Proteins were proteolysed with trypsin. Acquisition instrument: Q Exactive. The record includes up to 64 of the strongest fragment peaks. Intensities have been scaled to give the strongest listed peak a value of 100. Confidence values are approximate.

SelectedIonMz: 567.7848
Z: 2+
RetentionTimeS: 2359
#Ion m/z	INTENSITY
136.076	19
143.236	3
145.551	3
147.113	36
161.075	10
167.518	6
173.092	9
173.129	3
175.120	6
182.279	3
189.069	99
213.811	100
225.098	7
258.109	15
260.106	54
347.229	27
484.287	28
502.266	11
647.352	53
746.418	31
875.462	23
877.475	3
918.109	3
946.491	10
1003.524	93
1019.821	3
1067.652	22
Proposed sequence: MGAEVYH(ox)ALK
P(correct): 30%
Measured neutral mass: 1133.555 Da
Peaks accounted for:
- 147.113: y1
- 484.287: y4
- 647.352: y5
- 746.418: y6
- 875.462: y7
- 946.491: y8
- 1003.524: y9
- 502.266: y9(2+)
- 189.069: b2
- 260.106: b3
- 161.075: a2
- 225.098: int H(ox)A
- 258.109: int GAE
- 136.076: imm. Y